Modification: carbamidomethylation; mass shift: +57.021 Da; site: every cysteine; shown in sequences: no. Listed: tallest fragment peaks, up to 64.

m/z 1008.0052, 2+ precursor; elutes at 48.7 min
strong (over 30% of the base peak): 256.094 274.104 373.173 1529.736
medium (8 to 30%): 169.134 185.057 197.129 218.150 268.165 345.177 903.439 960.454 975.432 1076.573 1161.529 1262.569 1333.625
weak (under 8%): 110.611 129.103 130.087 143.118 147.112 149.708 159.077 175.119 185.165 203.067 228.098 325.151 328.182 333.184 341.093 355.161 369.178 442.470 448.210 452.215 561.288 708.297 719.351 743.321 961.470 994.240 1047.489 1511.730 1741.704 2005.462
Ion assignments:
147.112: y1+ +K
218.150: y2+ +A
448.210: y4+ +DD
561.288: y5+ +L
719.351: y7+ +GT
903.439: y9+ +PS
960.454: y10+ +G
1047.489: y11+ +S
1161.529: y12+ +N
1262.569: y13+ +T
1333.625: y14+ +A
1529.736: y16+ +PV
203.067: b2+ +N(+0.98)S
274.104: b3+ +A
373.173: b4+ +V
129.103: y1-H2O+
130.087: y1-NH3+
1511.730: y16-H2O+
185.057: b2-H2O+
256.094: b3-H2O+
355.161: b4-H2O+
345.177: a4+
159.077: SA internal
169.134: PV-CO internal
197.129: PV internal
268.165: PVA internal
Likeliest peptide: N(+0.98)SAVIPVATNSGPSGTLDDAK [very strong, 98%]
Chemical formula: C84H139N23O34
Precursor error: +5.1 ppm
Intensity explained: 86%
Bond coverage: 15 of 20
Protein: Phosphate/phosphite/phosphonate ABC transporter, periplasmic binding protein (HMPREF9195_00024, A0AA87TFY4)
Location: 115-135
Residues whose order the peaks leave open: N1-S2, P6-V7, P13-S14, G15-T16

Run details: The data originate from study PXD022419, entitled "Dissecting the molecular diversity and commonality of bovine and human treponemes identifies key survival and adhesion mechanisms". Sample details: organism: Treponema sp. T19; material: cell pellet. Cleavage enzyme: trypsin. MS/MS acquired on Q Exactive.